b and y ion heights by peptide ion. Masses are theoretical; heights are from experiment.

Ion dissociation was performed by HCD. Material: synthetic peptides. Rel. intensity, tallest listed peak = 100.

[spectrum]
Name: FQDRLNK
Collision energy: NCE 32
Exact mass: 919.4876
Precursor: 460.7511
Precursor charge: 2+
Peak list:
	147.113|30 <y(1)>
	261.156|12 <y(2)>
	276.134|18 <b(2)>
	374.240|2 <y(3)>
	387.217|22 <y(6)(2+)>
	391.161|2 <b(3)>
	530.341|18 <y(4)>
	547.262|20 <b(4)>
	645.368|100 <y(5)>
	660.346|11 <b(5)>
	773.426|63 <y(6)>
	774.389|44 <b(6)>

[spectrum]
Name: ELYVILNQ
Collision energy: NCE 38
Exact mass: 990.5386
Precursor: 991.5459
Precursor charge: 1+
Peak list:
	147.076|9 <y(1)>
	243.134|100 <b(2)>
	261.119|11 <y(2)>
	406.197|71 <b(3)>
	505.266|16 <b(4)>

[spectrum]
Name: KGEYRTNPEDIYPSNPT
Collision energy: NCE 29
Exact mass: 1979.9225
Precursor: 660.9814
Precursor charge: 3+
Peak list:
	120.066|3 <y(1)>
	217.118|100 <y(2)>
	331.161|5 <y(3)>
	425.214|2 <b(7)(2+)>
	515.246|6 <y(5)>
	538.262|4 <b(9)(2+)>
	595.775|36 <b(10)(2+)>
	652.318|47 <b(11)(2+)>
	678.309|3 <y(6)>
	733.849|39 <b(12)(2+)>
	782.376|4 <b(13)(2+)>
	825.892|6 <b(14)(2+)>
	849.421|5 <b(7)>
	882.913|16 <b(15)(2+)>
	1075.517|3 <b(9)>
	1190.544|10 <b(10)>
	1303.628|9 <b(11)>
	1466.691|15 <b(12)>

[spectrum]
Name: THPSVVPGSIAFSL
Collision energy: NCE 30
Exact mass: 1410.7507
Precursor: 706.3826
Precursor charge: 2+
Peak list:
	110.071|3 <imm(H)>
	132.102|9 <y(1)>
	219.134|65 <y(2)>
	239.114|39 <b(2)>
	366.202|18 <y(3)>
	431.725|21 <b(9)(2+)>
	488.267|29 <b(10)(2+)>
	522.267|14 <b(5)>
	523.785|37 <b(11)(2+)>
	597.319|5 <b(12)(2+)>
	621.336|100 <b(6)>
	640.835|5 <b(13)(2+)>
	775.410|7 <b(8)>
	791.430|31 <y(8)>
	862.442|49 <b(9)>
	975.526|30 <b(10)>
	1046.563|72 <b(11)>
	1193.631|21 <b(12)>

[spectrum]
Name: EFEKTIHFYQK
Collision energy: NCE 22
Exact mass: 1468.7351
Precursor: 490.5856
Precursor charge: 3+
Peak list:
	147.113|22 <y(1)>
	275.171|2 <y(2)>
	277.118|16 <b(2)>
	293.155|2 <y(4)(2+)>
	361.685|47 <y(5)(2+)>
	406.161|2 <b(3)>
	418.227|6 <y(6)(2+)>
	438.235|22 <y(3)>
	443.227|22 <b(7)(2+)>
	468.751|28 <y(7)(2+)>
	516.761|7 <b(8)(2+)>
	532.798|52 <y(8)(2+)>
	585.303|70 <y(4)>
	597.319|100 <y(9)(2+)>
	662.322|43 <b(10)(2+)>
	670.854|31 <y(10)(2+)>
	722.362|18 <y(5)>
	748.388|2 <b(6)>
	835.446|2 <y(6)>
	885.446|2 <b(7)>
	936.494|5 <y(7)>

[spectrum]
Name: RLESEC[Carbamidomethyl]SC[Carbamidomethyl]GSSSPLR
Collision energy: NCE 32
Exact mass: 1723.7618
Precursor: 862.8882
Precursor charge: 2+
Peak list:
	175.119|3 <y(1)>
	863.404|100 <y(8)>
	1110.467|1 <y(10)>
	1340.521|2 <b(12)>

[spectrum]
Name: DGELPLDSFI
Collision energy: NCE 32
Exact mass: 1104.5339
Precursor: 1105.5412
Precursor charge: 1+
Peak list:
	173.056|12 <b(2)>
	279.170|11 <y(2)>
	302.098|93 <b(3)>
	366.202|2 <y(3)>
	415.182|20 <b(4)>
	481.229|4 <y(4)>
	512.235|22 <b(5)>
	594.313|2 <y(5)>
	625.319|5 <b(6)>
	691.366|100 <y(6)>
	740.346|3 <b(7)>
	804.450|8 <y(7)>
	827.378|7 <b(8)>
	974.447|3 <b(9)>

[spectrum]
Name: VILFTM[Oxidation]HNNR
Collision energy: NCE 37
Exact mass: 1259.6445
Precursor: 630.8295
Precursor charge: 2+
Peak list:
	175.119|32 <y(1)>
	213.160|100 <b(2)>
	326.244|13 <b(3)>
	394.677|18 <y(6)(2+)>
	403.205|21 <y(3)>
	468.211|25 <y(7)(2+)>
	540.264|36 <y(4)>
	687.299|16 <y(5)>
	788.347|25 <y(6)>
	935.415|25 <y(7)>
	1048.499|24 <y(8)>

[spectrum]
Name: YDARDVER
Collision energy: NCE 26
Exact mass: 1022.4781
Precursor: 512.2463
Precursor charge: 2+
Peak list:
	175.119|6 <y(1)>
	373.201|100 <y(6)(2+)>
	403.230|5 <y(3)>
	518.257|1 <y(4)>
	621.263|4 <b(5)>
	849.374|4 <b(7)>

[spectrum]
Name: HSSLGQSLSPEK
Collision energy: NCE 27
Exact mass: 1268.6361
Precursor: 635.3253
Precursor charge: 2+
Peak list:
	147.113|19 <y(1)>
	225.098|100 <b(2)>
	276.155|5 <y(2)>
	312.130|10 <b(3)>
	373.208|85 <y(3)>
	405.709|1 <b(8)(2+)>
	425.214|15 <b(4)>
	449.225|4 <b(9)(2+)>
	460.240|35 <y(4)>
	482.236|4 <b(5)>
	562.273|1 <b(11)(2+)>
	566.796|2 <y(11)(2+)>
	573.324|5 <y(5)>
	610.294|13 <b(6)>
	660.356|13 <y(6)>
	697.326|6 <b(7)>
	788.415|4 <y(7)>
	810.410|14 <b(8)>
	845.436|31 <y(8)>
	897.442|43 <b(9)>
	958.520|15 <y(9)>
	994.495|1 <b(10)>
	1045.552|85 <y(10)>
	1123.538|15 <b(11)>
	1132.584|72 <y(11)>

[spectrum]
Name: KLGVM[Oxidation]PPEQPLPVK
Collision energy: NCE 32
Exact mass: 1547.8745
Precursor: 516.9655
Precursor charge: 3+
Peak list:
	147.113|19 <y(1)>
	242.186|3 <b(2)>
	246.181|6 <y(2)>
	273.159|20 <b(5)(2+)>
	277.189|14 <y(5)(2+)>
	321.686|8 <b(6)(2+)>
	343.234|100 <y(3)>
	370.212|3 <b(7)(2+)>
	398.276|46 <b(4)>
	434.733|4 <b(8)(2+)>
	454.266|7 <y(8)(2+)>
	456.318|10 <y(4)>
	498.763|3 <b(9)(2+)>
	502.792|32 <y(9)(2+)>
	545.312|70 <b(5)>
	553.371|83 <y(5)>
	576.310|3 <y(10)(2+)>
	642.364|18 <b(6)>
	681.429|4 <y(6)>
	810.472|12 <y(7)>
	868.460|33 <b(8)>
	907.525|24 <y(8)>
	996.518|13 <b(9)>
	1004.578|26 <y(9)>

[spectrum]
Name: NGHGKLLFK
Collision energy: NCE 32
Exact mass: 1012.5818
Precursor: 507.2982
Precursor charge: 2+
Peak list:
	147.113|100 <y(1)>
	294.181|64 <y(2)>
	309.131|23 <b(3)>
	366.152|6 <b(4)>
	407.265|11 <y(3)>
	421.766|91 <y(7)(2+)>
	450.277|37 <y(8)(2+)>
	494.247|8 <b(5)>
	520.349|9 <y(4)>
	607.331|19 <b(6)>
	705.466|53 <y(6)>
	720.415|23 <b(7)>
	842.525|7 <y(7)>
	867.484|21 <b(8)>
	899.546|7 <y(8)>